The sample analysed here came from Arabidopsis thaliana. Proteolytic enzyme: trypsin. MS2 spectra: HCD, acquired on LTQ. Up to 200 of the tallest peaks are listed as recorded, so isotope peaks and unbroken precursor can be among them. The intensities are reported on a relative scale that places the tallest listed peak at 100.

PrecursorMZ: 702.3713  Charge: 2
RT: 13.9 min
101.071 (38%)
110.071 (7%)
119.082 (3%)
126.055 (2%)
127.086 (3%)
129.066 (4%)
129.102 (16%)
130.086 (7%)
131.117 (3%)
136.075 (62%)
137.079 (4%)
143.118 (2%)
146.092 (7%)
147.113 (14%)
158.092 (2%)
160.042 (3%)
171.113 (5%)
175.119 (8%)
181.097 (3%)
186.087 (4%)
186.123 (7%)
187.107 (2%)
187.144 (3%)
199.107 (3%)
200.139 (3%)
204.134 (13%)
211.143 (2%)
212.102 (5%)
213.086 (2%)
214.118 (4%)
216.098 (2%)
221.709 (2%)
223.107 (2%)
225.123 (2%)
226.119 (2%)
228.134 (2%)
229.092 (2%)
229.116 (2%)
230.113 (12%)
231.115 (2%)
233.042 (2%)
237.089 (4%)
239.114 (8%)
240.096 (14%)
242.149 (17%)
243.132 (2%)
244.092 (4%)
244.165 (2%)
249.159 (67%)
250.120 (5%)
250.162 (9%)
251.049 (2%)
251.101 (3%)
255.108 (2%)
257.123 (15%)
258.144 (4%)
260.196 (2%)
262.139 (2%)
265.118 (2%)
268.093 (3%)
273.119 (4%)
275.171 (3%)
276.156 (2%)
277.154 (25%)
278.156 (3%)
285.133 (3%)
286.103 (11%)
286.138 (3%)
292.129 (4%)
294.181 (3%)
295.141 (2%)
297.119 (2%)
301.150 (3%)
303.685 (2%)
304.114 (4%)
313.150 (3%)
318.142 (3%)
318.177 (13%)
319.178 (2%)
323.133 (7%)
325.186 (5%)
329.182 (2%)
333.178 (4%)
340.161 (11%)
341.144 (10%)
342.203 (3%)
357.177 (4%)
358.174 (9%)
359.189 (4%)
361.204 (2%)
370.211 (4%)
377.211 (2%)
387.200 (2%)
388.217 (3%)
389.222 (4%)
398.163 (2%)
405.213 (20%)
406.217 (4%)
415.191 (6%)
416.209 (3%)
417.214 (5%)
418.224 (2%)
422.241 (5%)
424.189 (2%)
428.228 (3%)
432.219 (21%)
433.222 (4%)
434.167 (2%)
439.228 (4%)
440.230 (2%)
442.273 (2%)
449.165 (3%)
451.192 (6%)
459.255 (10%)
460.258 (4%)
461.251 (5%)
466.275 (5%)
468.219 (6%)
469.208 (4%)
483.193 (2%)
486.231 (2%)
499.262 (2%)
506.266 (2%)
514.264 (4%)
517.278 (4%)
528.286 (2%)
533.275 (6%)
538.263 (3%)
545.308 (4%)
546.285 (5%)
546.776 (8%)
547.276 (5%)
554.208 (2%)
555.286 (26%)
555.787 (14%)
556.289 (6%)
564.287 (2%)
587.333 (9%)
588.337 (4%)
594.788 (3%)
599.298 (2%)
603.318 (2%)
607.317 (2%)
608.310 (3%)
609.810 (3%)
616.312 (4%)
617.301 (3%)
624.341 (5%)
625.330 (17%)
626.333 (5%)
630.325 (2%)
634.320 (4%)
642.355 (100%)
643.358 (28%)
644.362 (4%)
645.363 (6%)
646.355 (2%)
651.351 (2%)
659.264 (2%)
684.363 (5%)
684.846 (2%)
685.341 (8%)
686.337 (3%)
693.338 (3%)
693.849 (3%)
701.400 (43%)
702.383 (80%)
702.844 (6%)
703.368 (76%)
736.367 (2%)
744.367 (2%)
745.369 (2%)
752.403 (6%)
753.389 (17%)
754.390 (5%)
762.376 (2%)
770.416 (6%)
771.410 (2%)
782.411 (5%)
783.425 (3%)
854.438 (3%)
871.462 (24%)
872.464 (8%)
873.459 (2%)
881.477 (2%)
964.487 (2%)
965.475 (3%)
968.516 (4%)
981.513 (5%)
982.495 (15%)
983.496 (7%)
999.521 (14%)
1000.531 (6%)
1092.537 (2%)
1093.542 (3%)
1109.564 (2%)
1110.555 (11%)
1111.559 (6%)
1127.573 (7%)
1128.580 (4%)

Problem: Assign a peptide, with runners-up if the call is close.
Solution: YLQQTQPLNNGK - 0.99

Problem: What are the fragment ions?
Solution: y1 +K (147.11), y2 +G (204.13), y3 +N (318.18), y4 +N (432.22), y5 +L (545.31), y6 +P (642.36), y7 +Q (770.42), y8 +T (871.46), y9 +Q (999.52), y10 +Q (1127.57), b2 +YL (277.15), b3 +Q (405.21), b4 +Q (533.28), b5 +T (634.32), b6 +Q (762.38), y1-H2O (129.10), y1-NH3 (130.09), y2-H2O (186.12), y2-NH3 (187.11), y3-NH3 (301.15), y4-NH3 (415.19), y6-NH3 (625.33), y7-NH3 (753.39), y8-NH3 (854.44), y9-H2O (981.51), y9-NH3 (982.50), y10-H2O (1109.56), y10-NH3 (1110.56), y10-H2O++ (555.29), b3-H2O (387.20), b5-H2O (616.31), b6-H2O (744.37), a2 (249.16), precursor-NH3++ (693.85), int(LN-CO) (200.14), int(PL) (211.14), int(QT-H2O) (212.10), int(QP) (226.12), int(LN) (228.13), int(NN) (229.09), int(QT) (230.11), int(LQ) (242.15), int(QQ) (257.12), int(PLN) (325.19), int(QQT-H2O) (340.16), int(QQT) (358.17), int(LQQ) (370.21), int(PLNN) (439.23), int(QQTQ) (486.23), Q immonium (101.07), Y immonium (136.08), Y immonium 13C (137.08), int(QT) 13C (231.12), a2 13C (250.16), b2 13C (278.16), y3 13C (319.18), b3 13C (406.22), y4 13C (433.22), int(PLNN) 13C (440.23), y10-H2O++ 13C (555.79), y10-H2O++ 13C2 (556.29), y6-NH3 13C (626.33), y6 13C (643.36), y6 13C2 (644.36), b6-H2O 13C (745.37), y7-NH3 13C (754.39), y8 13C (872.46), y8 13C2 (873.46), y9-NH3 13C (983.50), y9 13C (1000.53), y10-NH3 13C (1111.56), y10 13C (1128.58)
Likely also present: ANSYSVHGAALGEK (2+), giving b2 (186.09), b3 (273.12), y2 (276.16), y3 (333.18), y6 (588.34), y8 (782.41), y9 (881.48), y10 (968.52)